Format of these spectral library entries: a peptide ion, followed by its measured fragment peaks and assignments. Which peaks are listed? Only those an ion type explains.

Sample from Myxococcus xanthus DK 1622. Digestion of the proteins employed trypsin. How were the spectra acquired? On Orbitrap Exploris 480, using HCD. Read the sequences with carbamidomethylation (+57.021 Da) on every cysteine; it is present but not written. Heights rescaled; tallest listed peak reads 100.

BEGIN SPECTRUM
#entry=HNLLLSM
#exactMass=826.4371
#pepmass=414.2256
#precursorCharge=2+
m/e          int          ion
252.109      50           b2
332.163      6            y3-H2O
339.698      4            b6^2+
341.218      8            int(NLL)
347.183      25           b3-H2O
365.193      63           b3
405.222      12           precursor-H2O^2+
450.286      17           a4
461.250      5            b4-NH3
478.277      100          b4
563.369      15           a5
574.337      6            b5-NH3
591.360      40           b5
660.381      16           b6-H2O
678.397      7            b6
END SPECTRUM
Confidence in the match: 90%